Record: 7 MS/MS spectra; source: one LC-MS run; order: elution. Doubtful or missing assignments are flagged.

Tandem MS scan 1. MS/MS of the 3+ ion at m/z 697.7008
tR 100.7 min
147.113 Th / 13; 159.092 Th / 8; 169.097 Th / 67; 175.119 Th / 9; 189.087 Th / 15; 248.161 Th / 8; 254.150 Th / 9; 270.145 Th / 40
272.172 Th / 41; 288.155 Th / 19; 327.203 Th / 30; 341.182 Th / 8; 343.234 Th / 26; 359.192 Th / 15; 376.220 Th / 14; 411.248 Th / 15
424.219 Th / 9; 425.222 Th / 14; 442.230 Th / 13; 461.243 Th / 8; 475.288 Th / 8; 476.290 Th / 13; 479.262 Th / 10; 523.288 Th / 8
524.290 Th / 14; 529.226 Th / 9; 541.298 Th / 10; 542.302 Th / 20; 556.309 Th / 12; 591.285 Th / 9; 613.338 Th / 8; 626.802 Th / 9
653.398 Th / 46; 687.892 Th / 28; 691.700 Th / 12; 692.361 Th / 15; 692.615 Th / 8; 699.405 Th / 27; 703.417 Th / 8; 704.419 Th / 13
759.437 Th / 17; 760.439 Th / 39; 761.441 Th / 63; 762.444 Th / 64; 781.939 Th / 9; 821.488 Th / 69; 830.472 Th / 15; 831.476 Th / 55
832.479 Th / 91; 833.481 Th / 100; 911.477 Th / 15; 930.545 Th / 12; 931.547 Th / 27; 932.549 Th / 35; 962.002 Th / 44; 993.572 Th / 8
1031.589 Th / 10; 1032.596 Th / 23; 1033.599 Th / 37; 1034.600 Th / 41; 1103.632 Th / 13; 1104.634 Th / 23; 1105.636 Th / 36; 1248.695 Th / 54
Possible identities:
- (+26.02)-AATGSDWKPGTTAPAPAAAPVK: 0.40
- another sequence or form: 0.60
Fragment assignments: 147.113 -> y_1, 159.092 -> Imm-W, 169.097 -> b_2, 270.145 -> b_3, 327.203 -> y_7^2, 341.182 -> int(TAPA), 343.234 -> y_3, 411.248 -> y_9^2, 479.262 -> int(PAPAAA), 529.226 -> b_6, 591.285 -> b_12-H2O^2, 626.802 -> b_13-H2O^2, 653.398 -> y_7, 691.700 -> precursor-H2O^3, 781.939 -> y_16^2, 821.488 -> y_9, 911.477 -> y_19^2, 962.002 -> y_20^2, 993.572 -> y_11, 1248.695 -> y_14

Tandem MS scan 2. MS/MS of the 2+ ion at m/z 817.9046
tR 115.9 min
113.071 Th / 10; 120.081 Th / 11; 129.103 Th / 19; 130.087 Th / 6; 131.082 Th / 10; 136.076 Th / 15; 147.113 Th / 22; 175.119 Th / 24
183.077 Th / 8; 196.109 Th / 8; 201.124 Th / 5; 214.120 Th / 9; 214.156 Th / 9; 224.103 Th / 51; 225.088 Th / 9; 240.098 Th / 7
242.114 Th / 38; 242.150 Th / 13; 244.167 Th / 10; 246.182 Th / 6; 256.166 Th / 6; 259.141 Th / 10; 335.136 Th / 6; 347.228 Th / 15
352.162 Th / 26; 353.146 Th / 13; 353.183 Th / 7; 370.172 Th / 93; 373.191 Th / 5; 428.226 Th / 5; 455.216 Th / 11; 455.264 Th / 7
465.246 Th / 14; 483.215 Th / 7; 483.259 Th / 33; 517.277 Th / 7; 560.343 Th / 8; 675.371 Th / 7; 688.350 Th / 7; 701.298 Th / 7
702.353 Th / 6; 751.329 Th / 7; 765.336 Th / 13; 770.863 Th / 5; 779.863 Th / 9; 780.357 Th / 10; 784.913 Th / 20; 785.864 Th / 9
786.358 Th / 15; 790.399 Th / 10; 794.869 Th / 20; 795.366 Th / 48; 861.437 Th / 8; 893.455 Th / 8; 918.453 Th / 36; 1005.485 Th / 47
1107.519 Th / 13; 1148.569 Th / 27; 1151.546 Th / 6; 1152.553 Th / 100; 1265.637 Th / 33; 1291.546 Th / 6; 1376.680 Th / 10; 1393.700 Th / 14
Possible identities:
- (+42.01)-AQQIFSGADDNVTVK: 0.35
- another sequence or form: 0.65
Fragment assignments: 120.081 -> Imm-F, 129.103 -> y_1-H2O, 130.087 -> y_1-NH3, 147.113 -> y_1, 201.124 -> int(VT), 214.120 -> a_2, 214.156 -> int(QI-CO), 224.103 -> b_2-H2O, 225.088 -> b_2-NH3, 242.114 -> b_2, 242.150 -> int(QI), 246.182 -> y_2, 347.228 -> y_3, 352.162 -> b_3-H2O, 353.146 -> b_3-NH3, 370.172 -> b_3, 455.264 -> a_4, 465.246 -> b_4-H2O, 483.259 -> b_4, 517.277 -> int(QQIF), 560.343 -> y_5, 675.371 -> y_6, 688.350 -> y_13-H2O^2, 790.399 -> y_7, 861.437 -> y_8, 918.453 -> y_9, 1005.485 -> y_10, 1152.553 -> y_11, 1265.637 -> y_12, 1376.680 -> y_13-NH3, 1393.700 -> y_13

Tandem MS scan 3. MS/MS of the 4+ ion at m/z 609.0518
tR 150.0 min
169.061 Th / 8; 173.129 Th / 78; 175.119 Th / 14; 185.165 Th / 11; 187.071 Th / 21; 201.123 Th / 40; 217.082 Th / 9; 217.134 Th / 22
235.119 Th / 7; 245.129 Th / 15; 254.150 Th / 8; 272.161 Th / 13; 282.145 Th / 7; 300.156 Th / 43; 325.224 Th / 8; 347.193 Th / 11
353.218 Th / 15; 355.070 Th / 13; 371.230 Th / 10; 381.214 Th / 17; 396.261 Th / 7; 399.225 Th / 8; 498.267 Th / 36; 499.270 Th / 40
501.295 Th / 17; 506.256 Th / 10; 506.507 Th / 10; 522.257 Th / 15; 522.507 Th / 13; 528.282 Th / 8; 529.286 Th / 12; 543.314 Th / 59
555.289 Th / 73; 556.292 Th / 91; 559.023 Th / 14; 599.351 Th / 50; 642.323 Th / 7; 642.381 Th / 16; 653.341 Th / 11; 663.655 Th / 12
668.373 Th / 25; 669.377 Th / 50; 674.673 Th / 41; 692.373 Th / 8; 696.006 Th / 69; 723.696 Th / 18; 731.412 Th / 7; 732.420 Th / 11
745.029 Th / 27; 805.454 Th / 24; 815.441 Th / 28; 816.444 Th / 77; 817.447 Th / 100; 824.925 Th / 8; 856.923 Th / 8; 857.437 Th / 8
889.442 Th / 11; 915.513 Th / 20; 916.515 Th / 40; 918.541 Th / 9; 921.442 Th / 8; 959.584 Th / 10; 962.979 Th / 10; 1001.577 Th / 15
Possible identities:
- SLFPFEGQGMKM(+31.99)DKGEVM(+15.99)LLK: 0.20
- SLFPFEGQGM(+31.99)KMDKGEVM(+15.99)LLK: 0.15
- another sequence or form: 0.65
These differ only in where the modification sits.
Fragment assignments, taking the likeliest candidate: 173.129 -> a_2, 201.123 -> b_2, 522.257 -> y_18^4, 522.507 -> y_18^4 13C, 559.023 -> y_19^4, 663.655 -> y_17^3, 696.006 -> y_18^3, 745.029 -> y_19^3, 805.454 -> y_7, 824.925 -> y_15-CH4SO^2, 856.923 -> y_15^2, 889.442 -> y_16-CH4SO^2, 916.515 -> y_8-NH3, 921.442 -> y_16^2

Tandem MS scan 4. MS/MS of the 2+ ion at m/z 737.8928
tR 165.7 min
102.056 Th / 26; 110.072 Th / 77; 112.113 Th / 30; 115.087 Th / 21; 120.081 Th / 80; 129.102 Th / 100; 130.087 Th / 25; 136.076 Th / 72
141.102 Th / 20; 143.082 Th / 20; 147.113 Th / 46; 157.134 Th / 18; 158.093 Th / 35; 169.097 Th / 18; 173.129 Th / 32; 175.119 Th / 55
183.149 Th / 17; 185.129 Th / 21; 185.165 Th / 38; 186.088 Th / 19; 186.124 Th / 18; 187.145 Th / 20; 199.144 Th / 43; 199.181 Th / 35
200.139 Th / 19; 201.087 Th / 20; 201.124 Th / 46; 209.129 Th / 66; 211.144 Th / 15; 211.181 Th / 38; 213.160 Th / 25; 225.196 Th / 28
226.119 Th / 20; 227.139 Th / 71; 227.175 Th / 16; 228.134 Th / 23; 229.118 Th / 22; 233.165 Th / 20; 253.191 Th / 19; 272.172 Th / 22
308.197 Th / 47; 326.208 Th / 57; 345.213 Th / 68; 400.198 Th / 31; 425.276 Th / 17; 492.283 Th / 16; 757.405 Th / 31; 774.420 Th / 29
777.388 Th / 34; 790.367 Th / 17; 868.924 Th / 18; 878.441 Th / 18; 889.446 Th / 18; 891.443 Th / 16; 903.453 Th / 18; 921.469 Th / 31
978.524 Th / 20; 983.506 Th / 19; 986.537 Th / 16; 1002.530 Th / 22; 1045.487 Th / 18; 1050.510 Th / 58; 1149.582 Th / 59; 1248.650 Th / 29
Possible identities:
- (+26.02)-LSVVESDNLFPTK: 0.85
- another sequence or form: 0.15
Fragment assignments: 102.056 -> Imm-E, 112.113 -> a_1, 120.081 -> Imm-F, 129.102 -> y_1-H2O, 130.087 -> y_1-NH3, 147.113 -> y_1, 199.144 -> a_2, 209.129 -> b_2-H2O, 227.139 -> b_2, 308.197 -> b_3-H2O, 326.208 -> b_3, 345.213 -> y_3, 425.276 -> b_4, 492.283 -> y_4, 903.453 -> y_8-H2O, 921.469 -> y_8, 983.506 -> b_9, 1050.510 -> y_9, 1149.582 -> y_10, 1248.650 -> y_11

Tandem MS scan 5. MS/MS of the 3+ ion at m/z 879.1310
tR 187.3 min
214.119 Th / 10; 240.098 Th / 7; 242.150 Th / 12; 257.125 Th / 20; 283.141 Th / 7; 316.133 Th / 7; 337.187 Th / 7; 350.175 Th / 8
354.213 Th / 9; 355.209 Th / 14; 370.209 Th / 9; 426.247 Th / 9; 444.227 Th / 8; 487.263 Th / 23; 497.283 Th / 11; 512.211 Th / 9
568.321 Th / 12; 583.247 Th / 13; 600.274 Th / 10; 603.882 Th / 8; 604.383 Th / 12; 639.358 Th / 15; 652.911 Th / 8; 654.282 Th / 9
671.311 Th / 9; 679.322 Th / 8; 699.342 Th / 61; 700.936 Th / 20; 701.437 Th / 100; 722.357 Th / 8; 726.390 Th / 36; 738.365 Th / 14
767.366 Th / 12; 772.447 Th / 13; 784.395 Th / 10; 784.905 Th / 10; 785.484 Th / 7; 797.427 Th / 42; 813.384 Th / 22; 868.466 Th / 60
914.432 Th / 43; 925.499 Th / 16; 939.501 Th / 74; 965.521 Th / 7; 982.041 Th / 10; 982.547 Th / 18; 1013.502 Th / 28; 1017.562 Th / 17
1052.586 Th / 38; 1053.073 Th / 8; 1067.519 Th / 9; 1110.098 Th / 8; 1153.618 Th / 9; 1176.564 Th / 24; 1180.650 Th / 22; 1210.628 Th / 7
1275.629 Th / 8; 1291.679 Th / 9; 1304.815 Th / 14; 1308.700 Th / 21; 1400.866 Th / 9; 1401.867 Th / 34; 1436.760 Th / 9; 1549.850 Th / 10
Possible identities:
- AAANSNAALNSVLQQQLAAASAAAAHAK picked at isotope +2: 0.99
Fragment assignments: 214.119 -> b_3, 242.150 -> int(LQ), 257.125 -> int(QQ), 355.209 -> y_3, 370.209 -> int(LQQ), 426.247 -> y_4, 497.283 -> y_5, 512.211 -> b_6-NH3, 568.321 -> y_6, 583.247 -> b_7-NH3, 600.274 -> b_7, 639.358 -> y_7, 654.282 -> b_8-NH3, 671.311 -> b_8, 726.390 -> y_8, 767.366 -> b_9-NH3, 784.395 -> b_9, 797.427 -> y_9, 868.466 -> y_10, 925.499 -> y_19^2, 939.501 -> y_11, 982.041 -> y_20^2, 982.547 -> y_20^2 13C, 1017.562 -> y_21^2, 1052.586 -> y_12, 1053.073 -> y_22^2, 1067.519 -> b_12-NH3, 1110.098 -> y_23^2, 1153.618 -> y_24^2, 1180.650 -> y_13, 1210.628 -> y_25^2, 1291.679 -> y_14-NH3, 1308.700 -> y_14, 1436.760 -> y_15, 1549.850 -> y_16

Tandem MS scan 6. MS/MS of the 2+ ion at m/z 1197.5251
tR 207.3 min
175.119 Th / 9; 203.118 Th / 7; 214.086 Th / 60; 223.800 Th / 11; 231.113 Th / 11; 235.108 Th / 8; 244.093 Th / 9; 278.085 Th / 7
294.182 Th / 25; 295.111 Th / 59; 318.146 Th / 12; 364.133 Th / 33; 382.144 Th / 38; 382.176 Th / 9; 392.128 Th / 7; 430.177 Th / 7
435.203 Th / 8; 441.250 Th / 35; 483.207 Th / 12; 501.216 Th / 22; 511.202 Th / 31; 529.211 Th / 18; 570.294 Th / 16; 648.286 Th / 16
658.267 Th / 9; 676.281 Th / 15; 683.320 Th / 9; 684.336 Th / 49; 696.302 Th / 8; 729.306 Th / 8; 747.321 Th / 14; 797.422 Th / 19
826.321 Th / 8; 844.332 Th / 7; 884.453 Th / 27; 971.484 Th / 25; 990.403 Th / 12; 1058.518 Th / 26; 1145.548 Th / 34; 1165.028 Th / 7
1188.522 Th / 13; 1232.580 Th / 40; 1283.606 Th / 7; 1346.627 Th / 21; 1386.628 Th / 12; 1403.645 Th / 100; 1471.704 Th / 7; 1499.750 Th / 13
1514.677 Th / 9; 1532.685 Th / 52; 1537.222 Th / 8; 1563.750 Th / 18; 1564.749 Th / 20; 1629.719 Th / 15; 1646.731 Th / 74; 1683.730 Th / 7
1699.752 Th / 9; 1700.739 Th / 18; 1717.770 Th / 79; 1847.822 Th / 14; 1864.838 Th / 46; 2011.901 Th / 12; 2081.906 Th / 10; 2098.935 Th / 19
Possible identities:
- FM(+15.99)SFFANEGNSSSSSLNEFFK picked at isotope +1: 0.99
Fragment assignments: 231.113 -> b_2-CH4SO, 235.108 -> int(SF), 244.093 -> int(NE), 294.182 -> y_2, 295.111 -> b_2, 318.146 -> b_3-CH4SO, 364.133 -> b_3-H2O, 382.144 -> b_3, 382.176 -> int(SFF), 441.250 -> y_3, 501.216 -> a_4, 511.202 -> b_4-H2O, 529.211 -> b_4, 570.294 -> y_4, 648.286 -> a_5, 658.267 -> b_5-H2O, 676.281 -> b_5, 683.320 -> b_6-CH4SO, 684.336 -> y_5, 729.306 -> b_6-H2O, 747.321 -> b_6, 797.422 -> y_6, 844.332 -> b_7-NH3, 884.453 -> y_7, 971.484 -> y_8, 990.403 -> b_8, 1058.518 -> y_9, 1145.548 -> y_10, 1165.028 -> precursor-CH4SO^2, 1188.522 -> precursor-NH3^2, 1232.580 -> y_11, 1346.627 -> y_12, 1386.628 -> y_13-NH3, 1403.645 -> y_13, 1514.677 -> y_14-H2O, 1532.685 -> y_14, 1629.719 -> y_15-NH3, 1646.731 -> y_15, 1699.752 -> y_16-H2O, 1700.739 -> y_16-NH3, 1717.770 -> y_16, 1847.822 -> y_17-NH3, 1864.838 -> y_17, 2011.901 -> y_18, 2081.906 -> y_19-NH3, 2098.935 -> y_19

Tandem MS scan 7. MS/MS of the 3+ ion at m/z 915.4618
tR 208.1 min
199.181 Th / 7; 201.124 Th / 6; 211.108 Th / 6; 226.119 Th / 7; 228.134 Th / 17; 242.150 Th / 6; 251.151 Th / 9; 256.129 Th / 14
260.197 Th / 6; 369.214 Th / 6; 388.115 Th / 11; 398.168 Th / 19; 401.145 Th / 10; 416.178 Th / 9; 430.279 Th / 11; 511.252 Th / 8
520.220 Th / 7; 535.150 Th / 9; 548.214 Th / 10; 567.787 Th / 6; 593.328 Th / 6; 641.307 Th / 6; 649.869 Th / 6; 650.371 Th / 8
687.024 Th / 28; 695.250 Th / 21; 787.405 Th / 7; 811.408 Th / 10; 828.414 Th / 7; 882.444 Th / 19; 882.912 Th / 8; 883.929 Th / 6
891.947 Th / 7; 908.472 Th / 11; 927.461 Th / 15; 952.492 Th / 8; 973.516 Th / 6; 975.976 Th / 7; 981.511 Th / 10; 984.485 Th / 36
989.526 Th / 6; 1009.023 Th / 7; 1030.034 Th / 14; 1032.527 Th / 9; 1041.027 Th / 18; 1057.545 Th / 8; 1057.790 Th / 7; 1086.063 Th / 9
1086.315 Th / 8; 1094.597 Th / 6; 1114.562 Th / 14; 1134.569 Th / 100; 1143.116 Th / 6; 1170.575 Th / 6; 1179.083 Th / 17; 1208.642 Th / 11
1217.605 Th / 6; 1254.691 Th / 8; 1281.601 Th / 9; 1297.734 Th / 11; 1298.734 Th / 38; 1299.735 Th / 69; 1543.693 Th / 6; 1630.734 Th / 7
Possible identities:
- VSSIEFINAQDM(+15.99)ALNLVAHEDGVVR picked at isotope +1: 0.99
Fragment assignments: 256.129 -> b_3-H2O, 369.214 -> b_4-H2O, 430.279 -> y_4, 811.408 -> y_7, 882.444 -> y_8, 891.947 -> y_16^2, 927.461 -> y_17^2, 952.492 -> y_18-CH4SO^2, 975.976 -> y_18-NH3^2, 981.511 -> y_9, 984.485 -> y_18^2, 1009.023 -> y_19-CH4SO^2, 1041.027 -> y_19^2, 1094.597 -> y_10, 1114.562 -> y_20^2, 1170.575 -> y_21-NH3^2, 1179.083 -> y_21^2, 1208.642 -> y_11

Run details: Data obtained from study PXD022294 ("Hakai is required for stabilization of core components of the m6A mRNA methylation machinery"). The sample was prepared from Drosophila melanogaster. The sample: strain: S2R+; material: cells; genotype: control knockdown (lacZ dsRNA). Proteolytic enzyme: trypsin. The instrument was Q Exactive Plus, and the fragmentation method was HCD.